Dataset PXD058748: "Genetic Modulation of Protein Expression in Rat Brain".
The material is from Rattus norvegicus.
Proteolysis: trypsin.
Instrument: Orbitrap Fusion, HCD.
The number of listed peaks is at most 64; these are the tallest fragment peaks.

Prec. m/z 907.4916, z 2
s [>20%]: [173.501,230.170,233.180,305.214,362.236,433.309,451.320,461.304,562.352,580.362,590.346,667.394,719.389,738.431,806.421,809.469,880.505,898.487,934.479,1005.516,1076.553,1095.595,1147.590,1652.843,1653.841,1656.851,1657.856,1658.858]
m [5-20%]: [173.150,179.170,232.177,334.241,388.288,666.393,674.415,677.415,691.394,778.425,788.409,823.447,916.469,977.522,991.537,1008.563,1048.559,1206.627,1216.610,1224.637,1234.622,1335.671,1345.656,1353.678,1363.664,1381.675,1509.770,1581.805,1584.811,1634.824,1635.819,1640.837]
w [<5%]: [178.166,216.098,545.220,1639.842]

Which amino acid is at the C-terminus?
Lysine, written K.

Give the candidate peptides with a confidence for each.
[+304.2071]-GVEESQAAASEK[+304.2071], probability 0.99

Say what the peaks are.
451.320,y(1)
1005.516,b(7)
667.394,y(3)
738.431,y(4)
1076.553,b(8)
934.479,b(6)
362.236,b(1)
719.389,b(4)
590.346,b(3)
461.304,b(2)
809.469,y(5)
305.214,cleaved tag
1147.590,b(9)
580.362,y(2)
880.505,y(6)
806.421,b(5)
433.309,a(2)
1095.595,y(8)
898.487,parent-H2O++
562.352,a(3)
1234.622,b(10)
691.394,a(4)
1353.678,y(10)
916.469,b(6)-H2O
1224.637,y(9)
1363.664,b(11)
778.425,a(5)
1008.563,y(7)
788.409,b(5)-H2O
991.537,y(7)-NH3
977.522,a(7)
1206.627,y(9)-H2O
1216.610,b(10)-H2O
1345.656,b(11)-H2O
1048.559,a(8)
1335.671,y(10)-H2O
334.241,a(1)
216.098,int. SQ

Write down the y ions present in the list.
y1, y2, y3, y4, y5, y6, y7, y8, y9 and y10.

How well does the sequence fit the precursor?
Using the theoretical m/z of 907.4930, one obtains an error of -1.5 ppm.

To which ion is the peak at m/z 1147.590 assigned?
The ion b(9) gives the peak at m/z 1147.590; it corresponds to the first 9 residues (GVEESQAAA), charge 1+.